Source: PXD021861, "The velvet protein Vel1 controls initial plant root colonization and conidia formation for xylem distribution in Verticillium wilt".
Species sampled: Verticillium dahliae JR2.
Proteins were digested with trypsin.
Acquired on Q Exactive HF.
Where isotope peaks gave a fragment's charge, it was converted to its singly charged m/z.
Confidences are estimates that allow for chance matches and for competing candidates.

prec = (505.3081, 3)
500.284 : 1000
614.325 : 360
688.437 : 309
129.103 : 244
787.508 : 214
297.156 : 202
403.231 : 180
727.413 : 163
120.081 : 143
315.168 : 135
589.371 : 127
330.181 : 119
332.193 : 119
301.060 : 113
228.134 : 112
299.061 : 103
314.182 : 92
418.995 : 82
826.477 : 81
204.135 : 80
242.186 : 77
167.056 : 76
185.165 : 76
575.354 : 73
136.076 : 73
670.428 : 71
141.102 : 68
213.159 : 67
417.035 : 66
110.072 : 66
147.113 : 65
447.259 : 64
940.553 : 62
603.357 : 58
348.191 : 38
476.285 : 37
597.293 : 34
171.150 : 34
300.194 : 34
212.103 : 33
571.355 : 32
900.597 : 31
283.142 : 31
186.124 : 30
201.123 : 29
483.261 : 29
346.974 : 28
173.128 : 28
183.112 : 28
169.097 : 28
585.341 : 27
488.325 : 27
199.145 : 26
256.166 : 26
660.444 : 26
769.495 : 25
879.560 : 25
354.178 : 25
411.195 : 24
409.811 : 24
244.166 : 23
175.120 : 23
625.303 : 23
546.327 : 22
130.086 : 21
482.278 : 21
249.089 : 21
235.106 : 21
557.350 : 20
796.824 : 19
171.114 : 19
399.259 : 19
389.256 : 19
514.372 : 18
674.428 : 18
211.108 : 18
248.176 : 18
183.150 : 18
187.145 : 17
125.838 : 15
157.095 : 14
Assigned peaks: [(147.113, "y1 +K"), (204.135, "y2 +G"), (332.193, "y3 +Q"), (403.231, "y4 +A"), (500.284, "y5 +P"), (614.325, "y6 +N"), (727.413, "y7 +L"), (826.477, "y8 +V"), (242.186, "b2 +LK"), (389.256, "b3 +F"), (476.285, "b4 +S"), (589.371, "b5 +I"), (688.437, "b6 +V"), (787.508, "b7 +V"), (900.597, "b8 +L"), (129.103, "y1-H2O"), (130.086, "y1-NH3"), (314.182, "y3-H2O"), (315.168, "y3-NH3"), (483.261, "y5-NH3"), (597.293, "y6-NH3"), (186.124, "b3-H2O 2+"), (571.355, "b5-H2O"), (670.428, "b6-H2O"), (769.495, "b7-H2O"), (660.444, "a6"), (141.102, "internal PA-CO"), (169.097, "internal PA"), (171.150, "internal VV-CO"), (173.128, "internal SI-CO"), (183.112, "internal SI-H2O"), (185.165, "internal IV-CO"), (199.145, "internal VV"), (201.123, "internal SI"), (212.103, "internal NP"), (213.159, "internal IV"), (228.134, "internal LN"), (235.106, "internal FS"), (283.142, "internal NPA"), (297.156, "internal PAQ"), (300.194, "internal SIV"), (330.181, "internal FSI-H2O"), (348.191, "internal FSI"), (354.178, "internal PAQG"), (399.259, "internal SIVV"), (411.195, "internal NPAQ"), (447.259, "internal FSIV"), (120.081, "F immonium")]
Peptide call: LKFSIVVLNPAQGK (high, 99%)
Precursor mass error: -0.2 ppm
Backbone bonds with an ion: 12 of 13
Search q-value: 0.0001
Neutral mass: 1512.902 Da
Residues whose order the peaks leave open: L1-K2